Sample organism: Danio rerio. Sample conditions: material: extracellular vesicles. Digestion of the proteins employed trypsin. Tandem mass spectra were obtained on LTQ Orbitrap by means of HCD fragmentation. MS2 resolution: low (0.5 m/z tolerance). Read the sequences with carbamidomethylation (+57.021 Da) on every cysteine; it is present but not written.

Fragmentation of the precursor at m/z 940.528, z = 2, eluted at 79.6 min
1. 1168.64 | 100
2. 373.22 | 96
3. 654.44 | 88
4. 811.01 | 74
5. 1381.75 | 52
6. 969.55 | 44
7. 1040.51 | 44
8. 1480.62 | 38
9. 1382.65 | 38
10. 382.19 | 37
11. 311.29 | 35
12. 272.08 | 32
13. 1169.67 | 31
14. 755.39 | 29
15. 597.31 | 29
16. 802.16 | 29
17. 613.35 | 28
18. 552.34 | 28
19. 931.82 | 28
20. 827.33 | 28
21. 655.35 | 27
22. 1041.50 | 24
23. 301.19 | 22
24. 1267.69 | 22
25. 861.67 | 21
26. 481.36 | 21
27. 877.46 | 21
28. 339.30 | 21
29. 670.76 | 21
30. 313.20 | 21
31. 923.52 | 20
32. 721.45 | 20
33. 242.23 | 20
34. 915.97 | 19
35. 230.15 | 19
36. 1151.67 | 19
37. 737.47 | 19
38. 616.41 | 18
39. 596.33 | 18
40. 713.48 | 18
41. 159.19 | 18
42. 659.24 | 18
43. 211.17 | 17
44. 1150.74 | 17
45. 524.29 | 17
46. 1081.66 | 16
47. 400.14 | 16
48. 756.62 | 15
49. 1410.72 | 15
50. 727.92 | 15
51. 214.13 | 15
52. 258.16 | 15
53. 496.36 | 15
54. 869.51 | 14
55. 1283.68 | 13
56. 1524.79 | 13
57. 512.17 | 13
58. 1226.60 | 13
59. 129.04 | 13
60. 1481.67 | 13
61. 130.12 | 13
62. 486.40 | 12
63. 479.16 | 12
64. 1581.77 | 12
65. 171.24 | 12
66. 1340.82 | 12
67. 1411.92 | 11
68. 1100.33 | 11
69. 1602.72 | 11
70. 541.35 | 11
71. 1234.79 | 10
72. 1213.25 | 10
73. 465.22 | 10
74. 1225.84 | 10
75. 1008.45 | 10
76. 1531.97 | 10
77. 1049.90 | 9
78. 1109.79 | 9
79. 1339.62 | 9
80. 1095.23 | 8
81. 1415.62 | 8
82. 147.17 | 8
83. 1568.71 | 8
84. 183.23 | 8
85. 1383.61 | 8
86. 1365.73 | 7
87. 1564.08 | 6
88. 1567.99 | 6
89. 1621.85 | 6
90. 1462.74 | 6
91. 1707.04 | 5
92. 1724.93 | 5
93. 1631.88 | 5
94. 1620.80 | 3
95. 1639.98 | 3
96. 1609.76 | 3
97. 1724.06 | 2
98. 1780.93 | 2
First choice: VAAASVNVQATITPALPEK (prob. 99%)
PTMs: none; Formula: C83H142N22O27; Theoretical neutral mass: 1879.0415 Da; Bond coverage: 15 of 18; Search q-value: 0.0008
Ions assigned: 1168.64 (y11), 373.22 (y3), 654.44 (y6), 811.01 (y16-H2O++), 1381.75 (y13), 969.55 (y9), 1040.51 (y10), 1382.65 (y13 M+1), 382.19 (b5-H2O), 1169.67 (y11 M+1), 755.39 (y7), 613.35 (b7), 655.35 (y6 M+1), 1041.50 (y10 M+1), 1267.69 (y12), 481.36 (b6-H2O), 313.20 (b4), 242.23 (b3), 737.47 (y7-H2O), 596.33 (b7-NH3), 400.14 (b5), 214.13 (a3), 258.16 (y2-H2O), 1226.60 (b13), 129.04 (y1-H2O), 486.40 (y4), 171.24 (b2), 147.17 (y1), 1567.99 (y15), 1621.85 (y16-NH3), 1462.74 (y14-H2O), 1620.80 (y16-H2O), 1780.93 (y18)